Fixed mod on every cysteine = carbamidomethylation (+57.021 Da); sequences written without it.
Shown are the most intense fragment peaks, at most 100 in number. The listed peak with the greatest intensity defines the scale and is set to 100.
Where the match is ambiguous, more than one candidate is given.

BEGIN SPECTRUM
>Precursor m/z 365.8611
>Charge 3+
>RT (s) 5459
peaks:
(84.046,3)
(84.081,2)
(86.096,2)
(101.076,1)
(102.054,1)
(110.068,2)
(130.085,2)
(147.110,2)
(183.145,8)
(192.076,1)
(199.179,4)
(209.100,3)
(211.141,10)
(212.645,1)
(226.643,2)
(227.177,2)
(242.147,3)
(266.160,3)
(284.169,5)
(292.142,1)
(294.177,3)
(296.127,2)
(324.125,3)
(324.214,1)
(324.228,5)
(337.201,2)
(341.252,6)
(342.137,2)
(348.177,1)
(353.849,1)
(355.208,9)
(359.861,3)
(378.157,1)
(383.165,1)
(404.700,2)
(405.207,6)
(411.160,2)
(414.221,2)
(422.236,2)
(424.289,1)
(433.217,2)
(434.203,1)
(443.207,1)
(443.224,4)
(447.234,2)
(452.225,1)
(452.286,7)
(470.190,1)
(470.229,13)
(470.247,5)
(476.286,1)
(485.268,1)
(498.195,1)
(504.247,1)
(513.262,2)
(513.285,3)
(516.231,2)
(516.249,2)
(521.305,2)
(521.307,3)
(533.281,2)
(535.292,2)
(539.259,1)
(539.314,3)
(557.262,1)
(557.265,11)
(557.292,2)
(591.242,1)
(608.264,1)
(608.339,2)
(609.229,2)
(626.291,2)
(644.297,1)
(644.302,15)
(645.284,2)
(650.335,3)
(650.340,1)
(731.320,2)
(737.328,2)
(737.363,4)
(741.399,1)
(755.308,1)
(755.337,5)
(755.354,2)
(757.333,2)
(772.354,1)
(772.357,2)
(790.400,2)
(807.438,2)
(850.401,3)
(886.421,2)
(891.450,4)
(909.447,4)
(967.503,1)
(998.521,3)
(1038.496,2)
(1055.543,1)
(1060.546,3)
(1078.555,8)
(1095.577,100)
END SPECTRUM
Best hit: PLIQSSDAHK (weak) or PLLQSSDAHK (weak)
Measured neutral mass: 1094.561 Da
Fragment matches (best match): 1095.577: p, 644.302: y6, 470.229: y4, 557.265: y5, 211.141: b2, 355.208: y3, 452.286: b4, 284.169: y2, 324.228: b3, 755.337: y7-17, 443.224: y8^2, 998.521: y9, 359.861: p-18^3, 266.160: y2-18, 539.314: b5, 521.307: b5-18, 772.357: y7, 86.096: immonium L/I, 626.291: y6-18, 147.110: y1, 608.339: b6-18, 130.085: y1-17, 411.160: int. SDAH, 84.081: immonium K-17, 452.225: y4-18, 424.289: a4, 539.259: y5-18

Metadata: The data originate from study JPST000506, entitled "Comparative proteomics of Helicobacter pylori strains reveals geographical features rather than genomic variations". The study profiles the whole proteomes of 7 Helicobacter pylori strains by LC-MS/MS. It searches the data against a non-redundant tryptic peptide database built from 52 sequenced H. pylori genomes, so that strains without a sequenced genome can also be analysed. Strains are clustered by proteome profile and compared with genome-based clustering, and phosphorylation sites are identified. Conditions of this sample: organism: Helicobacter pylori. The enzyme used for digestion was trypsin.